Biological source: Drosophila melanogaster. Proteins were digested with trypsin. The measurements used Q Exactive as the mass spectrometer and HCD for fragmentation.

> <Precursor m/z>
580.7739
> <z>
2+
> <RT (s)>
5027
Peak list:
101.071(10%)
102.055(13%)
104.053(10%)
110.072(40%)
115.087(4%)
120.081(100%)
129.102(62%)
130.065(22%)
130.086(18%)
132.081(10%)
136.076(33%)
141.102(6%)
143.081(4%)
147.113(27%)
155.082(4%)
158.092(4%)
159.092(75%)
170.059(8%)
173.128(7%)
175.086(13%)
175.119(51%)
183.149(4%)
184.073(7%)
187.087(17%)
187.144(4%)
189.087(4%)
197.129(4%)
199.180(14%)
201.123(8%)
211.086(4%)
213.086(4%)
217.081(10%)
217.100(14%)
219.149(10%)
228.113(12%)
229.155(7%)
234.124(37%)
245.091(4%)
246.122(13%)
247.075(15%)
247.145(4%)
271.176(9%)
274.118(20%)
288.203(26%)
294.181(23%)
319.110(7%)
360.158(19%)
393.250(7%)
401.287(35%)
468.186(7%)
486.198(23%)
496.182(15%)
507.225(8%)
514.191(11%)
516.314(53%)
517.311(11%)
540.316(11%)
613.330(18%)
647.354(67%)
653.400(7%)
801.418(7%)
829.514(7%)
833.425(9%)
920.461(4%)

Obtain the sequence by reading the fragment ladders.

A precursor at m/z 580.7739 with charge 2+ means a neutral mass of 1159.533 Da.

y ladder (C-terminus first), start = water + proton (19.018):
y1 175.119: +156.101 = R
y2 288.203: +113.084 = L/I
y3 401.287: +113.084 = L/I
y4 516.314: +115.027 = D
y5 647.354: +131.040 = M
y6 833.425: +186.071 = W
y7 920.461: +87.036 = S
Step from the final y ion to the whole peptide (MH+): 240.08 = a gap that may be C + H (this step gives no order)

That gives [240.08 Da]SWMDLLR; these steps do not settle the rest. Leu and Ile weigh the same, so both are written L.

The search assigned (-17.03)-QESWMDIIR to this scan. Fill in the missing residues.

(-17.03)-QE accounts for the 240.08 gap (calc. 240.075).
The peptide's calculated mass is 1159.533 Da.

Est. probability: 99%
Ions assigned: 175.119 -> y1+; 288.203 -> y2+; 401.287 -> y3+; 516.314 -> y4+; 647.354 -> y5+; 833.425 -> y6+; 920.461 -> y7+; 514.191 -> b4+; 158.092 -> y1-NH3+; 271.176 -> y2-NH3+; 496.182 -> b4-H2O+; 213.086 -> a2+; 486.198 -> a4+; 360.158 -> internal MDI; 101.071 -> Imm-Q; 102.055 -> Imm-E; 104.053 -> Imm-M; 159.092 -> Imm-W